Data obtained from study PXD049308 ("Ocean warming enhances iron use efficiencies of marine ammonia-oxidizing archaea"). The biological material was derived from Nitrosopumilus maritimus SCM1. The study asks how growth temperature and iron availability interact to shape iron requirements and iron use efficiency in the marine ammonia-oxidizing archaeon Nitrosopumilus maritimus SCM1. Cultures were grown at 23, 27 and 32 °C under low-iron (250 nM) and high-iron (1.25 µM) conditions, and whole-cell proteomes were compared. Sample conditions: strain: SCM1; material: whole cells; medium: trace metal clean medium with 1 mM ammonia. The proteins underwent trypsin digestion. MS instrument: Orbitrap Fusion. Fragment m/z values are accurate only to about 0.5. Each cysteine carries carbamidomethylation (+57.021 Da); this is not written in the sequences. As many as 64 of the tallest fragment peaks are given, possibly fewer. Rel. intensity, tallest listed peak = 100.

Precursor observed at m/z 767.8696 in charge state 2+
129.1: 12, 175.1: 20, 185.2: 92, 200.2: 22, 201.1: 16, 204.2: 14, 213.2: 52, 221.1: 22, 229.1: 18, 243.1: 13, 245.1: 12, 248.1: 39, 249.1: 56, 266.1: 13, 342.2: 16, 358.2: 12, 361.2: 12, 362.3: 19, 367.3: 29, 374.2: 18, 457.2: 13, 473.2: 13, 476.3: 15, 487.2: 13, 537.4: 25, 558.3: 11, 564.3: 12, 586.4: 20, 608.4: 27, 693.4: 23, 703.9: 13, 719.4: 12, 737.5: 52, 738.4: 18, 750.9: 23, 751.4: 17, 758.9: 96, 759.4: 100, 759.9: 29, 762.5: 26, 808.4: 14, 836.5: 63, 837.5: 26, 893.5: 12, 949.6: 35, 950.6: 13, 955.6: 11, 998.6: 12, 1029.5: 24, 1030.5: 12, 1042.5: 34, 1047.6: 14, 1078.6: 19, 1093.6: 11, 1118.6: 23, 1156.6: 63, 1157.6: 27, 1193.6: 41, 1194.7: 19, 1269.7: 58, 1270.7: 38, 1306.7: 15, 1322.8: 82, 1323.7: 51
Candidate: QHLNSFDEFLER
ID confidence: almost certain, 99%
Also possible: none in contention
Intensity explained: 33%; Backbone bonds with an ion: 10 of 11; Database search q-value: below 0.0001; Source protein: DNA-directed RNA polymerase subunit beta (Nmar_0347, A9A459); Residues: 24-35; Order not fixed by the main ion series: L10-E11
Marked peaks: y1+ = 175.1, b2-H2O+ = 248.1, b2-NH3+ = 249.1, b2+ = 266.1, b3-H2O+ = 361.2, b3-NH3+ = 362.3, b4-NH3+ = 476.3, y4+ = 564.3, y5+ = 693.4, y11++ = 703.9, prec-H2O++ = 758.9, y6+ = 808.4, y7+ = 955.6, y8+ = 1042.5, b9+ = 1118.6, y9+ = 1156.6, y9+ isotope = 1157.6, y10+ = 1269.7, y10+ isotope = 1270.7